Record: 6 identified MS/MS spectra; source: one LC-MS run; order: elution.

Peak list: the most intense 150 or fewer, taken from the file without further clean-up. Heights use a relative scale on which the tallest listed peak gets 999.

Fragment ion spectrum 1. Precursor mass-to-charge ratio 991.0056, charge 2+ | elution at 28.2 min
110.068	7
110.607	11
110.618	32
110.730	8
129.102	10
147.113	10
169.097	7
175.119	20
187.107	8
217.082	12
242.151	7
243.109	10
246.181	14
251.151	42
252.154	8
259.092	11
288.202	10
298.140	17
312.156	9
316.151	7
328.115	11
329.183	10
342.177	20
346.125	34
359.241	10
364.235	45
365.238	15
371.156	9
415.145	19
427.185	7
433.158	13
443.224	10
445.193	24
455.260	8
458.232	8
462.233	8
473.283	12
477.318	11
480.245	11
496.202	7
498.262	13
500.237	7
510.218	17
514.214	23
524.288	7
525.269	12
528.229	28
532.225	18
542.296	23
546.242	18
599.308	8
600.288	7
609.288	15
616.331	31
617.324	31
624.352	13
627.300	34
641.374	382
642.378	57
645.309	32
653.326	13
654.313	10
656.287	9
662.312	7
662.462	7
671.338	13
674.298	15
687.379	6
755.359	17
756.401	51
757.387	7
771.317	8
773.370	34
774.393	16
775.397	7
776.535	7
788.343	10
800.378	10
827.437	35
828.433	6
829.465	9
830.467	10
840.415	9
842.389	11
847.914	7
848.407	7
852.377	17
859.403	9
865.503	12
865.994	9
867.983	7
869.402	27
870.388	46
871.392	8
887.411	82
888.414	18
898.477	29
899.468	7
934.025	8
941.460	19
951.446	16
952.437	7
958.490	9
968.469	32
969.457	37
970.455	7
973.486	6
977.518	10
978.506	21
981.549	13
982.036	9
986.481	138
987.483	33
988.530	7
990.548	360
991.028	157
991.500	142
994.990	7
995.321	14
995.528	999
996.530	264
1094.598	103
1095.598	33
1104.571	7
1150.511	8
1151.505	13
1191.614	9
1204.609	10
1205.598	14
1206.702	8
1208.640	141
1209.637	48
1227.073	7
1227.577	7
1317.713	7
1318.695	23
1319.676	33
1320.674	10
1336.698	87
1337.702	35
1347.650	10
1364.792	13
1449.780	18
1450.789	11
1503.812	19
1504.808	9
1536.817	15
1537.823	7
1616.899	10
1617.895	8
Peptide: VSEESLQNVPAADPANALR
Match probability: 0.99
PTMs: none; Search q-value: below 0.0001; Source protein: TonB-dependent receptor plug (Celly_2141, F0REY7); Protein positions: 126-144
Annotation: 995.528: y10, 641.374: y6, 996.530: y10 M+1, 1208.640: y12, 986.481: b9, 1094.598: y11, 1336.698: y13, 887.411: b8, 642.378: y6 M+1, 756.401: y7, 1209.637: y12 M+1, 870.388: b8-NH3, 969.457: b9-NH3, 827.437: y8, 1337.702: y13 M+1, 627.300: b6-H2O, 346.125: SEE internal, 773.370: b7, 987.483: b9 M+1, 1095.598: y11 M+1, 1319.676: y13-NH3, 645.309: b6, 968.469: b9-H2O, 898.477: y9, 869.402: b8-H2O, 445.193: b4, 514.214: b5-H2O, 1318.695: y13-H2O, 978.506: y10-NH3, 175.119: y1, 342.177: QNV internal, 1449.780: y14, 888.414: b8 M+1, 532.225: b5, 298.140: b3-H2O, 755.359: b7-H2O, 1536.817: y15, 433.158: SEES internal, 624.352: y6-NH3, 498.262: y10++, 473.283: y4, 217.082: SE internal, 328.115: SEE-H2O internal, 259.092: EE internal, 1450.789: y14 M+1, 288.202: y2, 1320.674: y13-NH3 M+1, 977.518: y10-H2O, 329.183: SLQ internal, 443.224: SLQN internal, 243.109: QN internal, 359.241: y3, 958.490: a9, 1191.614: y12-NH3, 455.260: LQNV internal, 871.392: b8-NH3 M+1, 187.107: b2, 169.097: b2-H2O, 427.185: b4-H2O, 242.151: LQ internal, 1537.823: y15 M+1, 316.151: b3, 970.455: b9-NH3 M+1, 828.433: y8 M+1
Further peaks fit a co-eluting peptide: LHILGKLTDTISAPASDVK, charge 2, m/z 990.07; its peaks: 147.113: y1, 246.181: y2, 251.151: b2, 364.235: b3, 477.318: b4, 616.331: y6, 988.530: y10, 1204.609: y12

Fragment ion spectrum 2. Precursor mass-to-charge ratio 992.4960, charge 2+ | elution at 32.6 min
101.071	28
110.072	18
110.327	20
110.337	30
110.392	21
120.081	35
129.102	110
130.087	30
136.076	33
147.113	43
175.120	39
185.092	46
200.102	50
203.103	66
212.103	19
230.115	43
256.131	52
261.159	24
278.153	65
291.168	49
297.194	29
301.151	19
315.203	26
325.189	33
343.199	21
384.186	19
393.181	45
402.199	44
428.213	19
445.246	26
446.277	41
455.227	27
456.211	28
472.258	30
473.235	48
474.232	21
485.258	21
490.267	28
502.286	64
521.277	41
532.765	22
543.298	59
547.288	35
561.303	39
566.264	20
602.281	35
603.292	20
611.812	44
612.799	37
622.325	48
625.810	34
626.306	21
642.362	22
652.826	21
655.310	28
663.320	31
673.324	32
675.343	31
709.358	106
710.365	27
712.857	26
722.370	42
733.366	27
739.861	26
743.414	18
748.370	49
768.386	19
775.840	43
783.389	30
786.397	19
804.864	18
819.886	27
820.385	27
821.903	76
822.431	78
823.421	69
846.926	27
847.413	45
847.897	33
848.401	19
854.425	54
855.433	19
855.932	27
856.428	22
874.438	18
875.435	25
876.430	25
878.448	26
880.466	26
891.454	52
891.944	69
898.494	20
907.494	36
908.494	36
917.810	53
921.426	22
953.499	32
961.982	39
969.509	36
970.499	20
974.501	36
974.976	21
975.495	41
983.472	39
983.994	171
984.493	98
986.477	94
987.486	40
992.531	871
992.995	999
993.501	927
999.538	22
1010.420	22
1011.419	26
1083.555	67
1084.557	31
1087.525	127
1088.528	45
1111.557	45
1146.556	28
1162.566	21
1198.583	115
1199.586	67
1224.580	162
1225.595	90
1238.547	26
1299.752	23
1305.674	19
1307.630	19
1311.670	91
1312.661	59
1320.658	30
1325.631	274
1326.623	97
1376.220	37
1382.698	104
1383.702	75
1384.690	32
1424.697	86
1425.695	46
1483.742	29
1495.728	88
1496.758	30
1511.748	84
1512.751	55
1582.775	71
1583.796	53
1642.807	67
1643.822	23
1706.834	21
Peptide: TTAQAEALDNFLSTKDMK
Match probability: 0.99
PTMs: none; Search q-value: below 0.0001; Source protein: Adenylate kinase (adk, F0REF9); Protein positions: 268-285
Annotation: 983.994: parent-NH3++, 1198.583: y10, 129.102: y1-H2O, 709.358: y6, 1382.698: y12, 984.493: parent-NH3++ M+1, 1311.670: y11, 1511.748: y13, 822.431: y7, 1383.702: y12 M+1, 1582.775: y14, 1199.586: y10 M+1, 1083.555: y9, 203.103: b2, 278.153: y2, 1512.751: y13 M+1, 891.454: y16++, 256.131: b3-H2O, 622.325: y5, 473.235: b5, 185.092: b2-H2O, 393.181: y3, 847.413: y15-NH3++, 402.199: b4, 147.113: y1, 521.277: y4, 983.472: parent-H2O++, 969.509: y8, 602.281: b6, 120.081: immonium F, 673.324: b7, 1084.557: y9 M+1, 130.087: y1-NH3, 783.389: y14-NH3++, 655.310: b7-H2O, 101.071: immonium Q, 456.211: b5-NH3, 855.932: y15++, 846.926: y15-H2O++, 455.227: b5-H2O, 710.365: y6 M+1, 856.428: y15++ M+1, 1706.834: b16, 786.397: b8, 768.386: b8-H2O, 301.151: TAQ internal, 384.186: b4-H2O

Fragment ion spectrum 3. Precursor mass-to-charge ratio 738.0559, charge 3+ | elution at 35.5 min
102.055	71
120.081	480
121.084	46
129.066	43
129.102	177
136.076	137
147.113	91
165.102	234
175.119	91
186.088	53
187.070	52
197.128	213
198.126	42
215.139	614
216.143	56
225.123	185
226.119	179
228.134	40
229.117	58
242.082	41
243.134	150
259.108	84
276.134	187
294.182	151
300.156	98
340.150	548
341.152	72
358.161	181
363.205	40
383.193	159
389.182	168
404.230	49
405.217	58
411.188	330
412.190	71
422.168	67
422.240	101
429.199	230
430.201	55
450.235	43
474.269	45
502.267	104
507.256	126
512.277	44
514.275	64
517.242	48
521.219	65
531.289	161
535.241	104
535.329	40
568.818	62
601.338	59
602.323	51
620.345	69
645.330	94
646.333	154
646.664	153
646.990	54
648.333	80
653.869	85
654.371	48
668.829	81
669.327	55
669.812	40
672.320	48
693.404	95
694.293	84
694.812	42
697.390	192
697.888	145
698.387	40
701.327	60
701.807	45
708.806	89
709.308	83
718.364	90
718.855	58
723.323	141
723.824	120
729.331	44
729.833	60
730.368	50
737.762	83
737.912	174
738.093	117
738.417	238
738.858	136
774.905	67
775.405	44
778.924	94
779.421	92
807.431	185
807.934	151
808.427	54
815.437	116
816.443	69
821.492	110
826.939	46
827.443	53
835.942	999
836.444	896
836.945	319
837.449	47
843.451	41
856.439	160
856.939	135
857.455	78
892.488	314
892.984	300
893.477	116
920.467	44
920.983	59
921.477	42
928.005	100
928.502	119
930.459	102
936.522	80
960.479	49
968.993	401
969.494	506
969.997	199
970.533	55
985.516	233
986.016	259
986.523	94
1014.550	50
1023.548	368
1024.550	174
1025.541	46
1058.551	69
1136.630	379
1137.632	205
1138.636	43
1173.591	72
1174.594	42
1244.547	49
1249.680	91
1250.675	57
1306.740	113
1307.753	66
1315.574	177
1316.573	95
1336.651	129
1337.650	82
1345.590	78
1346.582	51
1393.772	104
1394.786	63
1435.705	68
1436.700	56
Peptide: EIDALGGYSGIISDKSAIQFK
Match probability: 0.99
PTMs: none; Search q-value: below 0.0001; Source protein: tRNA uridine 5-carboxymethylaminomethyl modification enzyme MnmG (mnmG, F0RHB4); Protein positions: 61-81
Annotation: 835.942: y16++, 836.444: y16++ M+1, 215.139: a2, 340.150: b3-H2O, 120.081: immonium F, 1136.630: y10, 1023.548: y9, 411.188: b4-H2O, 836.945: y16++ M+2, 892.488: y17++, 892.984: y17++ M+1, 986.016: y19++ M+1, 985.516: y19++, 429.199: b4, 1137.632: y10 M+1, 697.390: y13++, 276.134: QF internal, 807.431: y15++, 225.123: b2-H2O, 358.161: b3, 129.102: y1-H2O, 1024.550: y9 M+1, 294.182: y2, 807.934: y15++ M+1, 243.134: b2, 697.888: y13++ M+1, 136.076: immonium Y, 928.502: y18++ M+1, 893.477: y17++ M+2, 1306.740: y12, 821.492: y7, 1393.772: y13, 422.240: y3, 928.005: y18++, 300.156: IDA internal, 778.924: y14++, 986.523: y19++ M+2, 779.421: y14++ M+1, 147.113: y1, 653.869: y12++, 936.522: y8, 341.152: b3-H2O M+1, 102.055: a1, 412.190: b4-H2O M+1, 1307.753: y12 M+1, 1394.786: y13 M+1, 568.818: y10++, 229.117: ID internal, 405.217: y3-NH3, 216.143: a2 M+1, 430.201: b4 M+1, 827.443: y16-H2O++ M+1, 187.070: DA internal, 404.230: y3-H2O, 654.371: y12++ M+1, 837.449: y16++ M+3, 121.084: immonium F M+1, 826.939: y16-H2O++, 512.277: y9++, 1138.636: y10 M+2, 535.329: y4, 698.387: y13++ M+2, 228.134: LGG internal

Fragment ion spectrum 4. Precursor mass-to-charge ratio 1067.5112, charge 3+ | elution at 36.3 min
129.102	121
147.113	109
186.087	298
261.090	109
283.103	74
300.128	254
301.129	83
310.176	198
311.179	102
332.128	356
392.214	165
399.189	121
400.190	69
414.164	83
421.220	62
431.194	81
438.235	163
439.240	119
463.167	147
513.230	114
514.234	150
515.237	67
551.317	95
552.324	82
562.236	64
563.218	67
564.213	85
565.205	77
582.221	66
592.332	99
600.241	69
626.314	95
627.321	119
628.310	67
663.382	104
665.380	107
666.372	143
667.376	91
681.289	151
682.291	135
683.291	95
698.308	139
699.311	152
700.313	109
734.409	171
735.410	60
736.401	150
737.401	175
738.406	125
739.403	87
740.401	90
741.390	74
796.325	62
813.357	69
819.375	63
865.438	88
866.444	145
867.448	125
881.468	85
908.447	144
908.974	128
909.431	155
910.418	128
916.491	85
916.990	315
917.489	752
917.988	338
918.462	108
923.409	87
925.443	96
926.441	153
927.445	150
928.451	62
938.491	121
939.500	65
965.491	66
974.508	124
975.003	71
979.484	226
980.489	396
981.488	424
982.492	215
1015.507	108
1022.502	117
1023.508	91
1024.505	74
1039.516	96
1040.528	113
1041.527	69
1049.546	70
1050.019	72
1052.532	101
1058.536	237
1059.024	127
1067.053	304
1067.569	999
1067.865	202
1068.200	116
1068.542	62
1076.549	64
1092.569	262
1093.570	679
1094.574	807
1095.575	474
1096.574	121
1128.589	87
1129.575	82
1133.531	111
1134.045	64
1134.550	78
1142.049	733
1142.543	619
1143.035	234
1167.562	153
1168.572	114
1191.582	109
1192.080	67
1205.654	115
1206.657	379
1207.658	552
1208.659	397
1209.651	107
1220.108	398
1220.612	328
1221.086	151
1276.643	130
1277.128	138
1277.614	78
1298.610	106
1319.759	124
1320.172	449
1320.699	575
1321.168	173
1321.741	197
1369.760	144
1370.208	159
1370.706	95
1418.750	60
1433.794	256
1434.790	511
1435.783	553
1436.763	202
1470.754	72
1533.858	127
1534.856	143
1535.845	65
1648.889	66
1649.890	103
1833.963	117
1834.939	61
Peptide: MEAMVSLGVPYTKEDIANAEKSMEEQATK
Match probability: 0.90
PTMs: none; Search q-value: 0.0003; Source protein: cytochrome-c oxidase (Celly_2050, F0RE97); Protein positions: 641-669
Annotation: 1142.049: y20++, 1142.543: y20++ M+1, 1320.172: y24++, 1220.108: y22++, 332.128: b3, 1220.612: y22++ M+1, 909.431: b17-H2O++, 463.167: b4, 1276.643: y23++, 129.102: y1-H2O, 1133.531: y20-NH3++, 1191.582: y21++, 147.113: y1, 261.090: b2, 1015.507: b10, 918.462: b17++, 923.409: y8, 1470.754: y27++, 1192.080: y21++ M+1, 562.236: b5, 819.375: b8

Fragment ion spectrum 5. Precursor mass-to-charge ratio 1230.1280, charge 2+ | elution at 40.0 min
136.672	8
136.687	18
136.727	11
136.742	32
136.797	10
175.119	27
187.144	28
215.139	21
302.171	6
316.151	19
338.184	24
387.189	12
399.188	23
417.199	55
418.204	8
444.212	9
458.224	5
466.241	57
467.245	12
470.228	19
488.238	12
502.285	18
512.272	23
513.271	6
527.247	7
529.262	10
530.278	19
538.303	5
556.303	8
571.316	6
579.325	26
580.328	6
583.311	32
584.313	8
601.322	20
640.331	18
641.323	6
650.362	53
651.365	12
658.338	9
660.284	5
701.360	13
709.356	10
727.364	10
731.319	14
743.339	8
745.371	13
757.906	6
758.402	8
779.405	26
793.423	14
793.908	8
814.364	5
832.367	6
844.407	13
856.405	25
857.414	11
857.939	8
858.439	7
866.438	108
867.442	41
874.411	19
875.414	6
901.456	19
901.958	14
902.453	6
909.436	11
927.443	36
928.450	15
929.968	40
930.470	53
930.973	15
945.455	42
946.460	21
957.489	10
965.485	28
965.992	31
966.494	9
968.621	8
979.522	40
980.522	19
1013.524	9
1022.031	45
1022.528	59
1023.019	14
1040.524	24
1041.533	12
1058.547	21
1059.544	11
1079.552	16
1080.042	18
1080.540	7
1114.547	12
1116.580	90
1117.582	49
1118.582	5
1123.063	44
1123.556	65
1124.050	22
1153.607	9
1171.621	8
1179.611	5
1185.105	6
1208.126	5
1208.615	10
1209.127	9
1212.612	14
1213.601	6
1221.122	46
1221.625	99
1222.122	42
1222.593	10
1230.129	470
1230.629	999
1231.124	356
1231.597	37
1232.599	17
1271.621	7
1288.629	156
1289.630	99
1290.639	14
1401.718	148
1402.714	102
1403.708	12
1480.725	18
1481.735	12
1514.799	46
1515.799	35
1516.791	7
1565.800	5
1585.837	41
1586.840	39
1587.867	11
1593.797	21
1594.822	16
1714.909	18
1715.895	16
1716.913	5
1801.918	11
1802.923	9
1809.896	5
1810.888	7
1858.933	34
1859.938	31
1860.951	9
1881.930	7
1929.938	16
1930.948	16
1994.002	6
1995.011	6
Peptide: TISDLAGSEAILGDHISEAIQYR
Match probability: 0.99
PTMs: none; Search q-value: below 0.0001; Source protein: Mg chelatase, subunit ChlI (Celly_3015, F0RCV0); Protein positions: 480-502
Annotation: 1230.629: parent++ M+1, 1230.129: parent++, 1231.124: parent++ M+2, 1288.629: y11, 1401.718: y12, 866.438: y7, 1402.714: y12 M+1, 1289.630: y11 M+1, 1221.625: parent-NH3++, 1116.580: y9, 1123.556: y21++ M+1, 1022.528: y19++ M+1, 466.241: y3, 417.199: b4, 930.470: y17++ M+1, 650.362: y5, 1117.582: y9 M+1, 1221.122: parent-H2O++, 1514.799: y13, 1022.031: y19++, 1123.063: y21++, 1222.122: parent-NH3++ M+1, 945.455: b10, 867.442: y7 M+1, 1585.837: y14, 929.968: y17++, 979.522: y8, 1586.840: y14 M+1, 927.443: b10-H2O, 1515.799: y13 M+1, 1858.933: y17, 583.311: b6-H2O, 965.992: y18++ M+1, 1859.938: y17 M+1, 965.485: y18++, 187.144: a2, 175.119: y1, 579.325: y4, 779.405: y6, 856.405: b9-H2O, 1040.524: b11-H2O, 338.184: y2, 512.272: b5-H2O, 399.188: b4-H2O, 1124.050: y21++ M+2, 215.139: b2, 946.460: b10 M+1, 1058.547: b11, 1593.797: b16, 601.322: b6, 316.151: ISD internal, 530.278: b5, 980.522: y8 M+1, 901.456: y16++, 874.411: b9, 1714.909: y15, 502.285: a5, 640.331: b7-H2O, 1480.725: b15, 1930.948: y18 M+1, 1079.552: y20++, 1929.938: y18, 930.973: y17++ M+2, 928.450: b10-H2O M+1, 793.423: y14++, 1290.639: y11 M+2, 901.958: y16++ M+1, 701.360: y12++, 745.371: b8, 1114.547: y21-NH3++, 467.245: y3 M+1, 1481.735: b15 M+1, 651.365: y5 M+1, 1041.533: b11-H2O M+1, 387.189: SDLA internal, 1403.708: y12 M+2, 857.414: b9-H2O M+1, 1801.918: y16, 1059.544: b11 M+1, 727.364: b8-H2O, 1802.923: y16 M+1, 1153.607: b12-H2O, 1860.951: y17 M+2, 966.494: y18++ M+2, 658.338: b7, 1013.524: y19-NH3++, 758.402: y13++ M+1, 584.313: b6-H2O M+1, 1171.621: b12, 418.204: b4 M+1, 857.939: y15++, 1516.791: y13 M+2, 858.439: y15++ M+1, 1810.888: b18 M+1, 1271.621: y11-NH3, 1995.011: b20 M+1, 580.328: y4 M+1, 302.171: b3, 875.414: b9 M+1, 1994.002: b20, 513.271: b5-H2O M+1, 757.906: y13++, 902.453: y16++ M+2, 1179.611: y22++, 1118.582: y9 M+2, 1809.896: b18

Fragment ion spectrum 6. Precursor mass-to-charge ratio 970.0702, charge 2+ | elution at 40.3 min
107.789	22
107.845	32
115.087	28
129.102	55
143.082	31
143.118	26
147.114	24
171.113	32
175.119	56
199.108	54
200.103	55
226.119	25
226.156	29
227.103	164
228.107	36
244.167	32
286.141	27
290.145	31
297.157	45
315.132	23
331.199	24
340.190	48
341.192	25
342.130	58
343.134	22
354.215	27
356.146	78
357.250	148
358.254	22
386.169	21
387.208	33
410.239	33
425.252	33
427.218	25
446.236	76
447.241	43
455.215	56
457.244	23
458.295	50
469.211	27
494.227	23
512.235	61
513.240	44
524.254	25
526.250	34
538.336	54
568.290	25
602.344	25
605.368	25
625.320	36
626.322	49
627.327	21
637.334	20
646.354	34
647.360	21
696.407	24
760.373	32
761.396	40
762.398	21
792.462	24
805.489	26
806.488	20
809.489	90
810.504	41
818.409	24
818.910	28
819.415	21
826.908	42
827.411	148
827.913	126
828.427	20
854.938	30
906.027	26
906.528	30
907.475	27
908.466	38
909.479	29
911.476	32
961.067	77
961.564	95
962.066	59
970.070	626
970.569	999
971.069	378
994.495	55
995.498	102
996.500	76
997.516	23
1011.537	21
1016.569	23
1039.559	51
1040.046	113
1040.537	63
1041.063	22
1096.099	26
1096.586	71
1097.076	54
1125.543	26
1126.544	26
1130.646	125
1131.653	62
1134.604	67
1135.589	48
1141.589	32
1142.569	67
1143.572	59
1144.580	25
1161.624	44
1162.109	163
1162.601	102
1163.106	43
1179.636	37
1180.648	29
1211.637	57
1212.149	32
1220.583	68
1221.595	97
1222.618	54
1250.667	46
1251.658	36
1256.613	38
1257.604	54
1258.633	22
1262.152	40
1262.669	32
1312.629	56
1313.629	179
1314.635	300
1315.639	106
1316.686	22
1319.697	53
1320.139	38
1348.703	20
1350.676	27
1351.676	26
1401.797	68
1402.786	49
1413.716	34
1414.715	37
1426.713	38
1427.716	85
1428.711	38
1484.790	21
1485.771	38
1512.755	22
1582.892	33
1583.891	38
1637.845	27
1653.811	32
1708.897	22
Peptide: KPGAAIGTIPIDSIFTPIK
Match probability: 0.99
PTMs: none; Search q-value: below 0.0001; Source protein: DNA-directed RNA polymerase subunit alpha (rpoA, F0RF18); Protein positions: 160-178
Annotation: 970.569: parent++ M+1, 970.070: parent++, 971.069: parent++ M+2, 357.250: y3, 1130.646: y10, 961.564: parent-H2O++ M+1, 809.489: b9, 961.067: parent-H2O++, 1401.797: y13, 1131.653: y10 M+1, 962.066: parent-H2O++ M+2, 129.102: y1-H2O, 538.336: b6, 458.295: y4, 1583.891: b16 M+1, 425.252: b5, 1582.892: b16, 906.528: y18++ M+1, 226.156: b2, 354.215: b4, 805.489: y7, 906.027: y18++, 605.368: y5, 602.344: b13-H2O++, 792.462: b9-NH3, 147.114: y1, 696.407: b8, 1016.569: y9-NH3, 358.254: y3 M+1, 806.488: y7 M+1
Further peaks fit a co-eluting peptide: GLDPEIGNFSFNSIGVDR, charge 2, m/z 968.97; its peaks: 171.113: b2, 175.119: y1, 286.141: b3, 290.145: y2, 446.236: y4, 512.235: b5, 625.320: b6, 646.354: y6, 994.495: y9, 1312.629: y12

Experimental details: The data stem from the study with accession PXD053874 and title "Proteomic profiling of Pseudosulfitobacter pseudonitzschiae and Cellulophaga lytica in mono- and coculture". Species listed for the study: Cellulophaga lytica and Pseudosulfitobacter pseudonitzschiae. Cells harvested from RMAR agar plates, lysed in SDS/DTT buffer by sonication, digested using protein aggregation capture on microparticles; nano-LC (nLC1000) Orbitrap Exploris 480 data-dependent MS/MS, label-free quantification with MaxQuant. The sample: material: cells from agar colonies; medium: RMAR agar (1.2% agar). Peptides were generated by digestion with trypsin. Acquisition: HCD on Orbitrap Exploris 480.